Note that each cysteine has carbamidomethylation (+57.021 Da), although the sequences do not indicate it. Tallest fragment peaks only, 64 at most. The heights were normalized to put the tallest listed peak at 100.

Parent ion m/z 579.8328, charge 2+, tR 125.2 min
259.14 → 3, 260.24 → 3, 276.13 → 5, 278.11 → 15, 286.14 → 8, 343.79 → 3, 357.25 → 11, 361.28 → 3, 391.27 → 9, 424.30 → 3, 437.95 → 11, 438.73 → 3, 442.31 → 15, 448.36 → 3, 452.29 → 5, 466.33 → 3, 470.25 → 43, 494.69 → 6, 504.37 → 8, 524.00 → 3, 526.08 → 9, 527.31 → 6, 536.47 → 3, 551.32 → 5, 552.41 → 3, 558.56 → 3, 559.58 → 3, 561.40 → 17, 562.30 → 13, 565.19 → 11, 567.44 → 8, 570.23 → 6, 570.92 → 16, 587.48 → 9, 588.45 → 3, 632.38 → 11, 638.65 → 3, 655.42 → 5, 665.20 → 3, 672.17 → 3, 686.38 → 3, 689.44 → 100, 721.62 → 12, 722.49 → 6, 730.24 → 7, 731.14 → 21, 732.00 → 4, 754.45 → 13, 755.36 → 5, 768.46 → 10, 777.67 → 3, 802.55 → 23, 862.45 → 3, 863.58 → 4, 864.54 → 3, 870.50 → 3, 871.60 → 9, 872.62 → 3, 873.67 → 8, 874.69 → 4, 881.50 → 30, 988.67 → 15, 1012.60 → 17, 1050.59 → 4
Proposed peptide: GLDALGQLLMK
Reliability: almost certain
Calculated mass: 1157.6478 Da; Cleavages seen: 10 of 10; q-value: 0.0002; Source protein: Methyl-accepting chemotaxis protein McpC (mcpC, P54576); Position in protein: 436-446; Species: Bacillus subtilis; Measured neutral mass: 1157.651 Da
Peak labels: y6 = 689.44, b5 = 470.25, b9 = 881.50, y7 = 802.55, b10 = 1012.60, precursor-18^2 = 570.92, y9 = 988.67, y2 = 278.11, a5 = 442.31, y5 = 632.38, b4 = 357.25, b8 = 768.46, y3 = 391.27, y4 = 504.37, y8 = 873.67, b3 = 286.14, b6 = 527.31, b7 = 655.42, b5-18 = 452.29, y10^2 = 551.32, b9-18 = 863.58, y8+i = 874.69

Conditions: The biological source of the sample is Bacillus subtilis subsp. subtilis str. 168. The sample: strain: 168 trp+; material: cells; extract: trypsin digest; method: LTQ Orbitrap Elite, CID. Digestion of the proteins employed trypsin. The spectra were recorded with CID fragmentation. Fragment m/z values are accurate only to about 0.5.